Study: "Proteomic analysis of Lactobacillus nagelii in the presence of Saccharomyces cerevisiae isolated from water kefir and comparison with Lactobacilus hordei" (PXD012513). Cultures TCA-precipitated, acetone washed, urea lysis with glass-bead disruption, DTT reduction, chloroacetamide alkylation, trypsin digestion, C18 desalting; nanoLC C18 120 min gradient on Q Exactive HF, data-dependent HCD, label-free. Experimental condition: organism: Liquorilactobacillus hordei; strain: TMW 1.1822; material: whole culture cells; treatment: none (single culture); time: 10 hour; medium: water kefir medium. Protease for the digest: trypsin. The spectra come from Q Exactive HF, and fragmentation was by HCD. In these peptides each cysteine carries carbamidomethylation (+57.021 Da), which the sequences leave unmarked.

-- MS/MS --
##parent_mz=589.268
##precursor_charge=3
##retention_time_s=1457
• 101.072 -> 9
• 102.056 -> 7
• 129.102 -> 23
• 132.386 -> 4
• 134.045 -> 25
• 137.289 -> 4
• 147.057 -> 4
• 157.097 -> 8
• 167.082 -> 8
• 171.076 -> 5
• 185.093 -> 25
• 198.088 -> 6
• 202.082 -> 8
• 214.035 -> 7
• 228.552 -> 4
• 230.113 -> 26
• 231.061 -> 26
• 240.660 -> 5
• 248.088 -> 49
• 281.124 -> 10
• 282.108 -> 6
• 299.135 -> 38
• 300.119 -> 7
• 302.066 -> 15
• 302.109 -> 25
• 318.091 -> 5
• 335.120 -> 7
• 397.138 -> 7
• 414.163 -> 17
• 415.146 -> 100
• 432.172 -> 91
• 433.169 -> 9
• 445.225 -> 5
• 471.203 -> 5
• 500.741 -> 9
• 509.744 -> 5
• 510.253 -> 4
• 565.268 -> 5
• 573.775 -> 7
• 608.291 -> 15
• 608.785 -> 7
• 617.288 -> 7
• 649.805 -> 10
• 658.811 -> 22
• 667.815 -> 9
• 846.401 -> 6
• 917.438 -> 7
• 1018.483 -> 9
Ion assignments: 101.072 is imm. Q, 102.056 is imm. E, 134.045 is y1, 157.097 is internal-PS-CO, 167.082 is internal-PS-H2O, 185.093 is internal-PS, 202.082 is internal-SN, 230.113 is internal-TQ, 231.061 is y2-NH3, 248.088 is y2, 281.124 is internal-PSN-H2O, 299.135 is internal-PSN, 318.091 is y3-NH3, 335.120 is y3, 414.163 is y4-H2O, 415.146 is y4-NH3, 432.172 is y4, 500.741 is b9-H2O(2+), 509.744 is b9(2+), 565.268 is b10-NH3(2+), 573.775 is b10(2+), 608.291 is b11-H2O(2+), 608.785 is b11-NH3(2+), 617.288 is b11(2+), 658.811 is b12-H2O(2+), 667.815 is b12(2+), 846.401 is b7, 917.438 is b8, 1018.483 is b9
Call: KMKEEEAATQSTPSND [0.99]
Mods: none
Backbone bonds with an ion: 9 of 15
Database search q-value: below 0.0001
Protein match: DNA-directed RNA polymerase subunit beta' (rpoC, A0A3Q8CS41)
Protein positions: 1207-1222
Neutral mass: 1764.782 Da
Residues whose order the peaks leave open: K1-A7